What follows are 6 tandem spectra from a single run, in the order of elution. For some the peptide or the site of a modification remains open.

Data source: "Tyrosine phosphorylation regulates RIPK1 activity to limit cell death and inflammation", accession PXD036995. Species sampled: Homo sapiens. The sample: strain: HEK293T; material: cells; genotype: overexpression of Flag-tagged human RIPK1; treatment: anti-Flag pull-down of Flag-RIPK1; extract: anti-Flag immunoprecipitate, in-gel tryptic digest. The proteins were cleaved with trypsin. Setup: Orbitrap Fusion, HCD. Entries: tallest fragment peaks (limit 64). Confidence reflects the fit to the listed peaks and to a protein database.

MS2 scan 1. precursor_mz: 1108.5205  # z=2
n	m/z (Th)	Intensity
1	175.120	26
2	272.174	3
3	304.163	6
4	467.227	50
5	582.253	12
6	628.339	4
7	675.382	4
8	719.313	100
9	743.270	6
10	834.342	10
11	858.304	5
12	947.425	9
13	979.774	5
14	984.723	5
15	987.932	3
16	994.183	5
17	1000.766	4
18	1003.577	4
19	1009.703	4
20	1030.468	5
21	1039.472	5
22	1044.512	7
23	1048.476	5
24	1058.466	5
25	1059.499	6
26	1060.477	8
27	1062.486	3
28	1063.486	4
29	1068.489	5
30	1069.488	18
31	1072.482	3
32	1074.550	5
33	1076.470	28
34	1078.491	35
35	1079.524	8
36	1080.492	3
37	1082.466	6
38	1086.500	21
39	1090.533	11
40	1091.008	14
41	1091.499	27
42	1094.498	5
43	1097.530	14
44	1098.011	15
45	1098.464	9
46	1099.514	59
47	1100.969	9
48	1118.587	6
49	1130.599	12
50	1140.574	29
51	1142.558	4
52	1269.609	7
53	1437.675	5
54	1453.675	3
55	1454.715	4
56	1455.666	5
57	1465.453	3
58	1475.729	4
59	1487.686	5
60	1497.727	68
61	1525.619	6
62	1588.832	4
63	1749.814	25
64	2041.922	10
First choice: KLGFTQSQIDEIDHDYER with a sodium ion in place of a proton (+21.982 Da); the site is not settled
ID confidence: fairly confident, 90%
Marked peaks: y1 175.12, y2 304.16, y3 467.23, y4 582.25, b6 675.38, y5 719.31, y6 834.34, y7 947.43, y16++ 987.93, y8-H2O 1058.47, y8 1076.47, precursor-H2O++ 1099.51, b10 1140.57, b11 1269.61, b13 1497.73, b15 1749.81, b17 2041.92

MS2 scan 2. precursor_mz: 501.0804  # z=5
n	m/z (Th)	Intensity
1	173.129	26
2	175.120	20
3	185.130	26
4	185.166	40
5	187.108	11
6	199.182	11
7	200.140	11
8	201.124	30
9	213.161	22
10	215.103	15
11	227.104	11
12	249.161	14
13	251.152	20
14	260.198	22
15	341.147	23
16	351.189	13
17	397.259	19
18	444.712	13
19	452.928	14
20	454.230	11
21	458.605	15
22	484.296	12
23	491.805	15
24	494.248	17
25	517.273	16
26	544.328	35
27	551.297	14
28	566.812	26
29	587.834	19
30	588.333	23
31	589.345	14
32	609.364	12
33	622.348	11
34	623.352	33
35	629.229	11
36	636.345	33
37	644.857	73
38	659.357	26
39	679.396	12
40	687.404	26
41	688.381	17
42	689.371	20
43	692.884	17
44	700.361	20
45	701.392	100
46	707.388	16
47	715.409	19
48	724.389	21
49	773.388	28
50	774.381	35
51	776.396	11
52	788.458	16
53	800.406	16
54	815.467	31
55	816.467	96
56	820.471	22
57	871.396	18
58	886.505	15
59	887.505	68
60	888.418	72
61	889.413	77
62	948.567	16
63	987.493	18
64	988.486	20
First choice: [Carbamidomethyl]-GVIHKDLKPENILVDNDFHIK
ID confidence: doubtful, 30%
Also possible: GVIHK[Carbamidomethyl]DLKPENILVDNDFHIK (doubtful, 20%); GVIH[Carbamidomethyl]KDLKPENILVDNDFHIK (doubtful, 20%)
Same sequence; the site is what is uncertain.
Marked peaks (first sequence): y2 260.20, PEN internal 341.15, y3 397.26, y7++ 444.71, PENI internal 454.23, y8++ 494.25, y4 544.33, b10++ 587.83, b10++ 13C 588.33, b11-NH3++ 636.35, b11++ 644.86, y5 659.36, a6 679.40, b6-H2O 689.37, b12-NH3++ 692.88, b12++ 701.39, b6 707.39, y6 773.39, b7 820.47, y7-NH3 871.40, y7 888.42, y7 13C 889.41, b8 948.57, y8 987.49

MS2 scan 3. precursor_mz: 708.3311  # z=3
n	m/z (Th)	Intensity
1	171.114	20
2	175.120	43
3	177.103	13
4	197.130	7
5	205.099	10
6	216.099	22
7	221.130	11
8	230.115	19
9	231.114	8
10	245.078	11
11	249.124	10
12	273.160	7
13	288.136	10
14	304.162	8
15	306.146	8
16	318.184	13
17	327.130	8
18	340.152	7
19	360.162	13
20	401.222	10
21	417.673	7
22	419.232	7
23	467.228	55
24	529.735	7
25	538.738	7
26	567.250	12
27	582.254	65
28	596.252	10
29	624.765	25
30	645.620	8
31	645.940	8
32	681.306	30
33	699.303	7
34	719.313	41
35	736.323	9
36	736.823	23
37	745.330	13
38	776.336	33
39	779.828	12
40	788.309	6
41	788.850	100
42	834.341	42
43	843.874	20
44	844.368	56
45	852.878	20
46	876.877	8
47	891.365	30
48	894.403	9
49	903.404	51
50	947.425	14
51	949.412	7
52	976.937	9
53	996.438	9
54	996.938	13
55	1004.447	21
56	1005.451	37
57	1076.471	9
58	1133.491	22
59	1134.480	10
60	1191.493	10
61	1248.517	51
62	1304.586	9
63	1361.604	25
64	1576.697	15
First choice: LGFTQSQIDE[Carbamidomethyl]IDHDYER
ID confidence: tentative, 55%
Also possible: LGFTQSQID[Carbamidomethyl]EIDHDYER (doubtful, 10%)
Same sequence; the site is what is uncertain.
Marked peaks (first sequence): b2 171.11, y1 175.12, GF-CO internal 177.10, GF internal 205.10, QS internal 216.10, FT-CO internal 221.13, TQ internal 230.12, FT-H2O internal 231.11, FT internal 249.12, GFT-H2O internal 288.14, y2 304.16, GFT internal 306.15, b3 318.18, y5++ 360.16, b4-H2O 401.22, y6++ 417.67, b4 419.23, y3 467.23, y8++ 567.25, y4 582.25, y9++ 624.77, y10++ 681.31, y5 719.31, y11-H2O++ 736.32, y11-NH3++ 736.82, y11++ 745.33, y12++ 788.85, y6 834.34, y13-H2O++ 843.87, y13-NH3++ 844.37, y13++ 852.88, y14-H2O++ 894.40, y14++ 903.40, y7 947.43, y15++ 976.94, y16-H2O++ 996.44, y16-NH3++ 996.94, y16++ 1005.45, y8 1133.49, y9 1248.52, y10 1361.60, y12 1576.70

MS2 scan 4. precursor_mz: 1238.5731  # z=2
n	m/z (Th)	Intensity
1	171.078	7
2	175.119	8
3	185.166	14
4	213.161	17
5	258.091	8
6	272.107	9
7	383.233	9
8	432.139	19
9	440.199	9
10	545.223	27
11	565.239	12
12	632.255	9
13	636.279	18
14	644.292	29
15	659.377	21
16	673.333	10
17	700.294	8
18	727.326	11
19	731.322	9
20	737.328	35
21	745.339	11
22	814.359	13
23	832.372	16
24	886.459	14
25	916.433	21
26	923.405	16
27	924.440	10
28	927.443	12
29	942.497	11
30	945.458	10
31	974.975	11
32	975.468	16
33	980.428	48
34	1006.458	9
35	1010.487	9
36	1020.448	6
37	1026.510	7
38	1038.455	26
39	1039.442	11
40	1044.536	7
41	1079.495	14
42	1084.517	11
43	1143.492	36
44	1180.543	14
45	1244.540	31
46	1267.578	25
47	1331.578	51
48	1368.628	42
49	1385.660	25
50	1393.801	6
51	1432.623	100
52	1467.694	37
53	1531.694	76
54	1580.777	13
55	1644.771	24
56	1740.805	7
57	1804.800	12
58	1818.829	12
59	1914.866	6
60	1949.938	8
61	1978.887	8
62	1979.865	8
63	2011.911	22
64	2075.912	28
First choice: LVTSPC[Propionamide]C[Carbamidomethyl]IVTSTYGWTANM[Oxidation]ER
ID confidence: leaning, 75%
Marked peaks: y1 175.12, a2 185.17, b2 213.16, PC[Propionamide] internal 272.11, b4-H2O 383.23, PC[Propionamide]C[Carbamidomethyl] internal 432.14, PC[Propionamide]C[Carbamidomethyl]I internal 545.22, y4 565.24, y5 636.28, PC[Propionamide]C[Carbamidomethyl]IV internal 644.29, y6-CH4SO 673.33, y6 737.33, PC[Propionamide]C[Carbamidomethyl]IVT internal 745.34, b7-H2O 814.36, b7 832.37, y8-CH4SO 916.43, y7 923.41, b8-H2O 927.44, b8 945.46, y8 980.43, y17-CH4SO++ 1006.46, b9-H2O 1026.51, y17++ 1038.46, y9-CH4SO 1079.50, y9 1143.49, y10-CH4SO 1180.54, y10 1244.54, y11-CH4SO 1267.58, y11 1331.58, y12-CH4SO 1368.63, y12 1432.62, y13-CH4SO 1467.69, y13 1531.69, y14-CH4SO 1580.78, y14 1644.77, y15-CH4SO 1740.81, y15 1804.80, y17-CH4SO 2011.91, y17 2075.91

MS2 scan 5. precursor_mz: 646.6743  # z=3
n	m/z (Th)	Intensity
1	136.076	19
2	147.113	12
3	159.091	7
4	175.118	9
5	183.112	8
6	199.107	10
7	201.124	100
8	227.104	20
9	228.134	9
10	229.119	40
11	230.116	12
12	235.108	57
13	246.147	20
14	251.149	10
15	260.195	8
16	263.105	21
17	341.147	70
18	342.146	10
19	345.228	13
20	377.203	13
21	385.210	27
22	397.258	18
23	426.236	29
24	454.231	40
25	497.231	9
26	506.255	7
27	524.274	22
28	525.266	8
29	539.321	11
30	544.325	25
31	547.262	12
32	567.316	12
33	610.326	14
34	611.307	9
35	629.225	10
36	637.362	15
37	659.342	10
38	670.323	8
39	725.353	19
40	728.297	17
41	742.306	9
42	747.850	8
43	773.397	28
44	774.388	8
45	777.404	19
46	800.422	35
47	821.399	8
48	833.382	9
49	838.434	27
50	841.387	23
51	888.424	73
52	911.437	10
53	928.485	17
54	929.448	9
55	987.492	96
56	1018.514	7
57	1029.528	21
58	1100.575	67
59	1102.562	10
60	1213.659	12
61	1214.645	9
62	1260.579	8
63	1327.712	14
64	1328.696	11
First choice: DLK[Formyl]PENILVDNDFHIK
ID confidence: fairly confident, 85%
Mods: formylation on K3; Formula: C87H136N22O28; Bond coverage: 12 of 15
Marked peaks: y1 147.11, PE-CO internal 199.11, a2 201.12, PE internal 227.10, NI internal 228.13, b2 229.12, DF-CO internal 235.11, HI internal 251.15, y2 260.20, DF internal 263.11, PEN internal 341.15, b3 385.21, y3 397.26, PENI internal 454.23, y4 544.33, PENIL internal 567.32, b5 611.31, b6 725.35, y6 773.40, y13++ 777.40, b7-NH3 821.40, b7 838.43, y7 888.42, y8 987.49, y9 1100.58, y10 1213.66, y11 1327.71

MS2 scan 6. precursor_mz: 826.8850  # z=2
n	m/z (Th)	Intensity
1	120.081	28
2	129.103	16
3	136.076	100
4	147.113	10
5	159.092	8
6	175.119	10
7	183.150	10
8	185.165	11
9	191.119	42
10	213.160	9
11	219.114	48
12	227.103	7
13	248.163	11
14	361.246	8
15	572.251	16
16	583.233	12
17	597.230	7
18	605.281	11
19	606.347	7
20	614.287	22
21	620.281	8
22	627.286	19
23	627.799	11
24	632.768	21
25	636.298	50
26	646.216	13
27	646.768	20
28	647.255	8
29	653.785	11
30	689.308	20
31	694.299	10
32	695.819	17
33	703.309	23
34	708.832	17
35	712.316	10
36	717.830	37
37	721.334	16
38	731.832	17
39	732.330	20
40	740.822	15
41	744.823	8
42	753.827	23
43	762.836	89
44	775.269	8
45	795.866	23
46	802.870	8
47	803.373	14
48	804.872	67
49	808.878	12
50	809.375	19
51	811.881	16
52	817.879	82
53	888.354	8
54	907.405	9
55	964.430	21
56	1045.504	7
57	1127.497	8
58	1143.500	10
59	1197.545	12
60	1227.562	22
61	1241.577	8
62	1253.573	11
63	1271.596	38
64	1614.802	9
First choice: AFYPEEISSMVLTK, carrying a calcium ion in place of two protons (+37.947 Da) at an undetermined site
ID confidence: fairly confident, 90%
Marked peaks: immonium F 120.08, y1-H2O 129.10, immonium Y 136.08, y1 147.11, VL-CO internal 185.17, a2 191.12, VL internal 213.16, b2 219.11, PE internal 227.10, y2 248.16, y3 361.25, y11-H2O++ 627.29, y11-NH3++ 627.80, y11++ 636.30, y12-H2O++ 708.83, y12++ 717.83, b6 775.27, precursor-H2O++ 817.88, b7 888.35, y9 1045.50, y11-H2O 1253.57, y11 1271.60